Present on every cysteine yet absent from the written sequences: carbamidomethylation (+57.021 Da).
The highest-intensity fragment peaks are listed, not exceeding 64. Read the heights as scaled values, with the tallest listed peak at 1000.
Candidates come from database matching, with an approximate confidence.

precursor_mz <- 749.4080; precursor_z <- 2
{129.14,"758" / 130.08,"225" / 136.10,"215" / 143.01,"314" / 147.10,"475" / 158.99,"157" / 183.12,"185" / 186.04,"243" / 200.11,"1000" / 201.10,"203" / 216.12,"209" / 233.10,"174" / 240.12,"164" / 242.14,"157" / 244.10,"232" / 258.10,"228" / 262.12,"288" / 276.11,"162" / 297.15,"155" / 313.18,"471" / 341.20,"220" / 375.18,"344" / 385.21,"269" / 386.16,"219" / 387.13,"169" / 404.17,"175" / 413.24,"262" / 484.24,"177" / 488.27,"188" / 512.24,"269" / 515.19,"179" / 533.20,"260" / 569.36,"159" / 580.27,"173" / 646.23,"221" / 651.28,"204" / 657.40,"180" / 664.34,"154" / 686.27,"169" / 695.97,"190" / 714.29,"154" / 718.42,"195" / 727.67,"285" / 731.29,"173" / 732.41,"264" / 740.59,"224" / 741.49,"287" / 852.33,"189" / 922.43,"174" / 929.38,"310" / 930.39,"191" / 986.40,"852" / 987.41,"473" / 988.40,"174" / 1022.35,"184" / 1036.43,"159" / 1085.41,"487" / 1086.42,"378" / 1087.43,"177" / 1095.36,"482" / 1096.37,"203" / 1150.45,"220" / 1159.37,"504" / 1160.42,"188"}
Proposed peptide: KANVVGPWIEQEK [firm]
PTMs: none
Calculated monoisotopic mass: 1496.7987 Da
Precursor mass error: +1.8 ppm
Bond coverage: 9 of 12
Protein: Uncharacterized protein (A0A913WUE9)
Location: 627-639
Neutral mass: 1496.801 Da
What each peak is:
{129.14,"758" "none" / 130.08,"225" "none" / 136.10,"215" "none" / 143.01,"314" "none" / 147.10,"475" "y(1)" / 158.99,"157" "imm. W" / 183.12,"185" "b(2)-NH3" / 186.04,"243" "none" / 200.11,"1000" "b(2)" / 201.10,"203" "none" / 216.12,"209" "none" / 233.10,"174" "none" / 240.12,"164" "none" / 242.14,"157" "none" / 244.10,"232" "none" / 258.10,"228" "y(2)-H2O" / 262.12,"288" "none" / 276.11,"162" "y(2)" / 297.15,"155" "b(3)-NH3" / 313.18,"471" "none" / 341.20,"220" "none" / 375.18,"344" "none" / 385.21,"269" "a(4)" / 386.16,"219" "none" / 387.13,"169" "none" / 404.17,"175" "y(3)" / 413.24,"262" "b(4)" / 484.24,"177" "a(5)" / 488.27,"188" "none" / 512.24,"269" "b(5)" / 515.19,"179" "y(4)-H2O" / 533.20,"260" "y(4)" / 569.36,"159" "b(6)" / 580.27,"173" "none" / 646.23,"221" "y(5)" / 651.28,"204" "none" / 657.40,"180" "none" / 664.34,"154" "none" / 686.27,"169" "none" / 695.97,"190" "none" / 714.29,"154" "none" / 718.42,"195" "none" / 727.67,"285" "none" / 731.29,"173" "none" / 732.41,"264" "none" / 740.59,"224" "p-H2O++" / 741.49,"287" "none" / 852.33,"189" "b(8)" / 922.43,"174" "none" / 929.38,"310" "y(7)" / 930.39,"191" "y(7) isotope" / 986.40,"852" "y(8)" / 987.41,"473" "y(8) isotope" / 988.40,"174" "none" / 1022.35,"184" "none" / 1036.43,"159" "none" / 1085.41,"487" "y(9)" / 1086.42,"378" "y(9) isotope" / 1087.43,"177" "none" / 1095.36,"482" "none" / 1096.37,"203" "none" / 1150.45,"220" "none" / 1159.37,"504" "none" / 1160.42,"188" "none"}

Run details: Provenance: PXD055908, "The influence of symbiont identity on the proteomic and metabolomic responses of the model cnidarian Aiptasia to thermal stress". The sample comes from Exaiptasia diaphana. Conditions of this sample: material: host tissue fraction (symbionts removed). Proteins were proteolysed with trypsin. Note that the data were acquired on Orbitrap Fusion Lumos with HCD fragmentation. Fragment masses are of low resolution, good to about 0.5 m/z.